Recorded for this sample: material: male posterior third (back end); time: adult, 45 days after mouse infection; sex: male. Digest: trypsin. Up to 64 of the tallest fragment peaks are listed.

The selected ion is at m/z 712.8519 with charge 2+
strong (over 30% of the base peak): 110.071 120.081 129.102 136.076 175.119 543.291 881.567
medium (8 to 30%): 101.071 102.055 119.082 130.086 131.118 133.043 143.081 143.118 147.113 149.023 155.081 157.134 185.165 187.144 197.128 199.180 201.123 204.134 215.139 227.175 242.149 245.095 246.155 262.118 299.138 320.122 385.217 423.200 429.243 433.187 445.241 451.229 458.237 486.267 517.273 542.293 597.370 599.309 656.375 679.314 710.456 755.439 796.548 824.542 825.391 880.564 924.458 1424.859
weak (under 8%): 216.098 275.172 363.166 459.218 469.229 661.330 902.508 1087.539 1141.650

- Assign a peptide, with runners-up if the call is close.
  * FNTC[+57.0215]FVLGGPGAGK (confidence 0.99)

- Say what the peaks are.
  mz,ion
147.11,y1 +K
204.13,y2 +G
275.17,y3 +A
429.24,y5 +PG
486.27,y6 +G
543.29,y7 +G
656.38,y8 +L
755.44,y9 +V
902.51,y10 +F
262.12,b2 +FN
363.17,b3 +T
129.10,y1-H2O
130.09,y1-NH3
245.10,b2-NH3
120.08,Imm-F
133.04,Imm-C(cam)
Another precursor seems to contribute: RIDLVLIGPPGSGK [z=2] - b3 385.22, y5 445.24, y6 542.29, b5 597.37, b6 710.46, b8 880.56